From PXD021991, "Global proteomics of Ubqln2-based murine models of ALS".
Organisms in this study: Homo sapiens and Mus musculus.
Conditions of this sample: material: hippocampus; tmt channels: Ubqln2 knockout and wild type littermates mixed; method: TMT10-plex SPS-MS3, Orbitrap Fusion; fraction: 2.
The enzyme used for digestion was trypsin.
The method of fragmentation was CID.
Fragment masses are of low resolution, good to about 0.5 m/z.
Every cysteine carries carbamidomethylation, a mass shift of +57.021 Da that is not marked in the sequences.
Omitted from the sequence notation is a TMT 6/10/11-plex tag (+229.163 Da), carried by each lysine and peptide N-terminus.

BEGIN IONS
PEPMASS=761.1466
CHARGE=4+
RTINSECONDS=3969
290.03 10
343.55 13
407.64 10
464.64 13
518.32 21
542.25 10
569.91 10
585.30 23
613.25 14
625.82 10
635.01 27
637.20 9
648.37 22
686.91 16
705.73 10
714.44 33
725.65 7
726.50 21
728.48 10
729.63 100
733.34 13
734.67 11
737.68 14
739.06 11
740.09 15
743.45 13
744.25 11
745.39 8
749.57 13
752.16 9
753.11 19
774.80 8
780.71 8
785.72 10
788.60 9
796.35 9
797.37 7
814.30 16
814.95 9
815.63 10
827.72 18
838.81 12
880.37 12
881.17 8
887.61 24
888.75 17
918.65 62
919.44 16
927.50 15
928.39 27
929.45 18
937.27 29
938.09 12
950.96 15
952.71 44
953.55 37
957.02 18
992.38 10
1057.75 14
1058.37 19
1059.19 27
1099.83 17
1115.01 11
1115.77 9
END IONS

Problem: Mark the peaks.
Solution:
y2+: 290.03
y4+: 542.25
y5+: 613.25
y6+: 714.44
y8+: 928.39
y16++: 887.61
y17++: 937.27
y20++: 1115.01
b4+: 518.32
b7+: 814.30
b8+: 927.50
b17++: 952.71
b19++: 1057.75
b14++ or b7-H2O+: 796.35
y8+ M+1: 929.45

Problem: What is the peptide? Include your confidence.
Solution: GSSGPAQINQVVSHPSQPLTITAHDDR
Confidence: almost certain

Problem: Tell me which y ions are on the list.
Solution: y2, y4, y5, y6, y8, y16, y17 and y20.

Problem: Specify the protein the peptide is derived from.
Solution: Striatin-4 (Strn4, P58404, Mus musculus), residues 640 to 666.

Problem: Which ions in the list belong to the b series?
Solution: b4, b7, b8, b17 and b19.